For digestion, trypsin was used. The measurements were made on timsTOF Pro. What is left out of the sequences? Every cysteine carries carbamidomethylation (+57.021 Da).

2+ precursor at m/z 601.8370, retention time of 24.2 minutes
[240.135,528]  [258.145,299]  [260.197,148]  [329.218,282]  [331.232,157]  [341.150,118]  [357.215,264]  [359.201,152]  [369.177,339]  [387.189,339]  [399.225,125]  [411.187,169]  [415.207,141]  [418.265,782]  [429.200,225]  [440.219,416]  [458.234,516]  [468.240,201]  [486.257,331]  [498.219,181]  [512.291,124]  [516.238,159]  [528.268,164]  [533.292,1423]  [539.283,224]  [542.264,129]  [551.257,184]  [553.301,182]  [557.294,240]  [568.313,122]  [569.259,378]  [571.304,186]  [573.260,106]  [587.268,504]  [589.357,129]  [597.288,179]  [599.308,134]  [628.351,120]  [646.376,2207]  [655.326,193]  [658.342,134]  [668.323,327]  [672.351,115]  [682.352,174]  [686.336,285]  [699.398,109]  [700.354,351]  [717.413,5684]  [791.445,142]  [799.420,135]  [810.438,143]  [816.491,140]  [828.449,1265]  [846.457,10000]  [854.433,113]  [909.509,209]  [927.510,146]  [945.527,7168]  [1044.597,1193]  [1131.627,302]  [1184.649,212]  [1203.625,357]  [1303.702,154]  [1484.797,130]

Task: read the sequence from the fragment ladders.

The precursor's neutral mass is 1201.659 Da, given m/z 601.8370 and charge 2+.

y ions, from the C-terminus, starting at water plus a proton (19.018):
y2 260.197: +241.179 = maybe K + L/I; order not shown
y3 331.232: +71.035 = A
y4 418.265: +87.033 = S
y5 533.292: +115.027 = D
y6 646.376: +113.084 = L/I
y7 717.413: +71.037 = A
y8 846.457: +129.044 = E
y9 945.527: +99.070 = V
y10 1044.597: +99.070 = V
y11 1131.627: +87.030 = S
From the final y ion to the whole peptide (MH+): 71.04 = A

b series from the N-terminal end, starting value H+ (1.007):
b 258.145: +257.138 = maybe E + K, or R + T; order not shown
b 357.215: +99.070 = V
b 486.257: +129.042 = E
b 557.294: +71.037 = A

Putting the steps together: ASVVEALDSA[241.179]. This is not a full sequence. Each L may be isoleucine.

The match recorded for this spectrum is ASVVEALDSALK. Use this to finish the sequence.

The gap of 241.179 is LK, calculated 241.179.
Calculated mass 1201.655 Da; observed 1201.659 Da.

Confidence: confident
Matched peaks: 240.135 (b(3)-H2O), 258.145 (b(3)), 260.197 (y(2)), 329.218 (a(4)), 331.232 (y(3)), 357.215 (b(4)), 387.189 (internal ALDS), 399.225 (internal VVEA), 418.265 (y(4)), 429.200 (internal EALD), 468.240 (b(5)-H2O), 486.257 (b(5)), 533.292 (y(5)), 539.283 (b(6)-H2O), 557.294 (b(6)), 646.376 (y(6)), 699.398 (y(7)-H2O), 717.413 (y(7)), 828.449 (y(8)-H2O), 846.457 (y(8)), 854.433 (b(9)-H2O), 927.510 (y(9)-H2O), 945.527 (y(9)), 1044.597 (y(10)), 1131.627 (y(11))